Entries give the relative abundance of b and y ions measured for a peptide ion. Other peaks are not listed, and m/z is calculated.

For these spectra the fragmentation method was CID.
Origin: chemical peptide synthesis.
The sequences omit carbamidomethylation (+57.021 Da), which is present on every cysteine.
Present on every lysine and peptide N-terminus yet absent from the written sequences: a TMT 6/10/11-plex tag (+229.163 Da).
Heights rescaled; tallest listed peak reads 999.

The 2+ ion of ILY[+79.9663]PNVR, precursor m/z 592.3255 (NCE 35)
175.1190|150 [y1],274.1874|210 [y2],
343.2543|609 [b1],421.2020|10 [y6^2],
456.3383|350 [b2],485.2831|350 [y4],
699.3680|999 [b3],728.3127|190 [y5],
841.3968|919 [y6],910.4637|539 [b5],
1009.5321|559 [b6]

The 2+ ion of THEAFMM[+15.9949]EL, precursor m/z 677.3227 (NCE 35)
331.2179|10 [b1],334.6819|50 [b4^2],
408.1799|310 [y3],468.2768|70 [b2],
473.7363|160 [b6^2],539.2204|90 [y4],
547.2540|400 [b7^2],597.3194|230 [b3],
611.7753|999 [b8^2],686.2888|30 [y5],
757.3259|30 [y6],815.4249|280 [b5],
886.3685|20 [y7],946.4654|270 [b6],
1023.4274|10 [y8],1093.5009|50 [b7]

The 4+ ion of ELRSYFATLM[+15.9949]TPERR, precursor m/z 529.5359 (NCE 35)
166.1137|30 [y2^2],279.1613|10 [y4^2],
314.7026|10 [b3^2],331.2201|10 [y2],
359.2128|40 [b1],513.2845|999 [b6^2],
545.7873|10 [y9^2],557.3154|20 [y4],
586.3103|100 [y14^3],599.3269|30 [b8^2],
619.3215|20 [y10^2],647.6749|20 [b14^3],
655.8690|50 [b9^2],700.8532|10 [y11^2],
729.3867|20 [b10^2],744.3692|10 [y12^2],
892.9581|60 [b13^2]

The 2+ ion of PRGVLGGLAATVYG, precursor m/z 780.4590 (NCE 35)
239.1026|20 [y2],525.8347|90 [b9^2],
561.3533|210 [b10^2],611.8771|969 [b11^2],
617.3511|10 [y13^2],639.4139|90 [b4],
661.4113|999 [b12^2],694.3770|30 [y7],
742.9430|989 [b13^2],751.3985|30 [y8],
752.4980|60 [b5],921.5040|10 [y10],
1050.6621|50 [b9],1121.6992|80 [b10],
1222.7469|70 [b11],1321.8153|70 [b12]

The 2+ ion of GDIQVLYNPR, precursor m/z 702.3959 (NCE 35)
272.1717|166 [y2],287.1917|111 [b1],
386.2146|55 [y3],402.2186|999 [b2],
515.3027|222 [b3],549.2780|278 [y4],
559.3036|55 [y9^2],643.3613|721 [b4],
662.3621|500 [y5],742.4297|666 [b5],
761.4304|278 [y6],855.5137|721 [b6],
889.4890|389 [y7],1002.5731|999 [y8],
1018.5771|389 [b7],1117.6000|111 [y9],
1132.6200|500 [b8],1229.6727|111 [b9]

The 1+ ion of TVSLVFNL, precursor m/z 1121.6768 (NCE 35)
331.2179|47 [b1],430.2863|200 [b2],
517.3184|376 [b3],630.4024|623 [b4],
729.4708|999 [b5],876.5392|364 [b6],
990.5822|153 [b7]

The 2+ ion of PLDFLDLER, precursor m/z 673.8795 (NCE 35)
304.1616|20 [y2],327.2230|20 [b1],
417.2456|689 [y3],440.3070|100 [b2],
454.2296|20 [y7^2],510.7717|30 [y8^2],
532.2725|70 [y4],555.3340|969 [b3],
645.3566|350 [y5],702.4024|150 [b4],
792.4250|909 [y6],815.4865|130 [b5],
907.4520|120 [y7],930.5134|999 [b6],
1020.5360|40 [y8],1043.5974|100 [b7],
1172.6400|220 [b8]

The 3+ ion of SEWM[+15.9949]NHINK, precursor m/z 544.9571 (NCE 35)
302.2050|10 [y3^2],317.2022|20 [b1],
370.7345|90 [y4^2],376.2757|130 [y1],
427.7559|60 [y5^2],446.2448|80 [b2],
490.3187|999 [y2],501.2736|110 [y6^2],
515.7343|549 [b6^2],572.2764|360 [b7^2],
594.3133|120 [y7^2],603.4027|460 [y3],
629.2979|160 [b8^2],632.3242|40 [b3],
740.4617|110 [y4],779.3596|50 [b4],
854.5046|10 [y5],893.4025|80 [b5],
1030.4614|20 [b6]

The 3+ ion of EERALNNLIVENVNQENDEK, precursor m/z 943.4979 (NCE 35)
359.2128|136 [b1],376.2757|636 [y1],
432.2190|45 [y5^2],471.7639|45 [b6^2],
505.3183|454 [y2],528.7854|182 [b7^2],
553.2698|91 [y7^2],585.3275|999 [b8^2],
602.8040|136 [y8^2],620.3453|136 [y3],
641.8694|500 [b9^2],659.8254|91 [y9^2],
691.4037|409 [b10^2],715.3936|136 [b4],
724.3467|91 [y10^2],734.3882|409 [y4],
755.9250|999 [b11^2],773.8810|136 [y11^2],
812.9464|726 [b12^2],828.4777|182 [b5],
830.4230|136 [y12^2],862.4807|818 [b13^2],
863.4308|636 [y5],886.9650|500 [y13^2],
919.5021|818 [b14^2],983.5314|318 [b15^2],
991.4894|91 [y6],1001.0079|91 [y15^2],
1048.0527|636 [b16^2],1056.5636|136 [b7],
1057.5499|91 [y16^2],1105.5323|681 [y7],
1162.5876|863 [b18^2],1169.6476|182 [b8],
1171.1191|136 [y18^2],1204.6007|182 [y8],
1227.1089|91 [b19^2],1235.6404|182 [y19^2],
1282.7317|227 [b9],1318.6437|454 [y9],
1381.8000|363 [b10],1447.6863|227 [y10],
1510.8427|182 [b11],1546.7546|182 [y11],
1624.8856|45 [b12],1723.9540|91 [b13]

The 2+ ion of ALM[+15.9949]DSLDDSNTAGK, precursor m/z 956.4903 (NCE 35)
301.2073|100 [b1],376.2757|70 [y1],
414.2914|150 [b2],433.2972|150 [y2],
504.3343|120 [y3],561.3268|40 [b3],
605.3820|80 [y4],676.3537|450 [b4],
719.4249|90 [y5],763.3857|70 [b5],
806.4570|999 [y6],876.4698|80 [b6],
921.4839|639 [y7],991.4968|370 [b7],
1036.5109|180 [y8],1106.5237|529 [b8],
1149.5948|100 [y9],1193.5558|30 [b9],
1236.6270|899 [y10],1307.5986|50 [b10],
1351.6538|130 [y11],1408.6464|20 [b11],
1479.6835|50 [b12],1498.6892|40 [y12],
1536.7050|20 [b13],1611.7733|40 [y13]